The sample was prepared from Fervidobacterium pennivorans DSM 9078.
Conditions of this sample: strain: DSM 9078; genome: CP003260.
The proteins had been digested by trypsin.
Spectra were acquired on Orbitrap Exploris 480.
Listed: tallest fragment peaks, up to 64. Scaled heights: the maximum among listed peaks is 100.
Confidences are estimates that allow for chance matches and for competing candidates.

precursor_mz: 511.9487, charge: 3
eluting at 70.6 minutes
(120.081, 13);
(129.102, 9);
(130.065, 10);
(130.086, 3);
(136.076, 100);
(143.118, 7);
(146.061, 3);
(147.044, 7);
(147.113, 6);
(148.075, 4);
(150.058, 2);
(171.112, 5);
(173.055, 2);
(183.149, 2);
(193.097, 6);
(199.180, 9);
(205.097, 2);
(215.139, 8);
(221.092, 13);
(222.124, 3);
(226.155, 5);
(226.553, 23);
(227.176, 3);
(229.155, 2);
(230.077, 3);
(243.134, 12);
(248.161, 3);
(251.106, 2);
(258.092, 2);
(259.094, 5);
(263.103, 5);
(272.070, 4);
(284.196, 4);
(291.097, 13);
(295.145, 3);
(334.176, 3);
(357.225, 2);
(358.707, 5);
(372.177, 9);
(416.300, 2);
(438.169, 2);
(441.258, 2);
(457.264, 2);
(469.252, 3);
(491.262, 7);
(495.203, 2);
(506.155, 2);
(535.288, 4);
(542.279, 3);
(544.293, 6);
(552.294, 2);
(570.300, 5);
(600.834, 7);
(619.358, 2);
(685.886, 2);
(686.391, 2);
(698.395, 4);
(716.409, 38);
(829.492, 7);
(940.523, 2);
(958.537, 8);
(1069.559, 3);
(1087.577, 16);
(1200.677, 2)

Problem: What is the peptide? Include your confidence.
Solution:
* YGLIEEIPKGWTK [99%]

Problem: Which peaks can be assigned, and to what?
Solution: [(136.08, "Imm-Y"), (716.41, "y6"), (1087.58, "y9"), (221.09, "b2"), (243.13, "int IE"), (199.18, "int LI-CO"), (372.18, "int IEE"), (129.10, "y1-H2O"), (958.54, "y8"), (215.14, "int IE-CO"), (491.26, "y4"), (829.49, "y7"), (143.12, "int GL-CO"), (600.83, "y10++"), (544.29, "y9++"), (193.10, "a2"), (147.11, "y1"), (358.71, "y6++"), (226.16, "int PK"), (171.11, "int GL"), (259.09, "int EE"), (570.30, "int PKGWT"), (535.29, "y9-H2O++"), (698.40, "y6-H2O"), (284.20, "int GLI"), (1069.56, "y9-H2O"), (130.09, "y1-NH3"), (227.18, "int LI"), (334.18, "b3"), (248.16, "y2"), (686.39, "y12++ 13C"), (685.89, "y12++"), (619.36, "y5"), (940.52, "y8-H2O")]